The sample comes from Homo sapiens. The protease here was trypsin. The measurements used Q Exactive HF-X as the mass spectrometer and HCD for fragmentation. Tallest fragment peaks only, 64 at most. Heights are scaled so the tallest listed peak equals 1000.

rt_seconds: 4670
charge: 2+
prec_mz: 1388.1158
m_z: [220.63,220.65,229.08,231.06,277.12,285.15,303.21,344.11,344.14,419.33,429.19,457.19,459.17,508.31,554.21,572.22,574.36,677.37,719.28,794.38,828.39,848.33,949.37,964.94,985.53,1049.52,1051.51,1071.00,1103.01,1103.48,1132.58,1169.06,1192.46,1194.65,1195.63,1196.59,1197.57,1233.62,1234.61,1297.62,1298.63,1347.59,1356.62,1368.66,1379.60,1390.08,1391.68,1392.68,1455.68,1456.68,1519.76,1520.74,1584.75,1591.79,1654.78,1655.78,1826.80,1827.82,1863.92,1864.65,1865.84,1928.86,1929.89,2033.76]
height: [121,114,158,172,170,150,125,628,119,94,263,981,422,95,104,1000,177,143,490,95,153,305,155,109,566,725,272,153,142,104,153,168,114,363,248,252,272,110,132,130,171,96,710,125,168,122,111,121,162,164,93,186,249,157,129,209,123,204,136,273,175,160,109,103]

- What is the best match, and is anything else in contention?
  (ac)-ADDLDFETGDAGASATFPM(ox)QCSALRK - 99%

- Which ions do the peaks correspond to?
  303.21 y2, 574.36 y5, 677.37 y6, 1049.52 y9, 1196.59 y10, 1297.62 y11, 1368.66 y12, 1455.68 y13, 1654.78 y16, 229.08 b2, 344.11 b3, 457.19 b4, 572.22 b5, 719.28 b6, 848.33 b7, 949.37 b8, 1192.46 b11, 1132.58 y10-64, 1519.76 y15-64, 554.21 b5-18, 429.19 a4, 1379.60 precursor-17(2+), 231.06 int DD, 277.12 int FE, 344.14 int DDL, 459.17 int DDLD, 1298.63 y11 M+1, 1456.68 y13 M+1, 1655.78 y16 M+1

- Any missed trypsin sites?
  The missed-cleavage count is 1, with no cut after R25.

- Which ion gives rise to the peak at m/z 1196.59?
  The identity of the m/z 1196.59 peak is y10: the last 10 residues (FPMQCSALRK), charge 1+.

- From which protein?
  Eukaryotic translation initiation factor 5A-1 (EIF5A, P63241), residues 2 to 27 (other genes whose proteins hold it: 1).

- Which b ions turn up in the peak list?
  b2, b3, b4, b5, b6, b7, b8 and b11.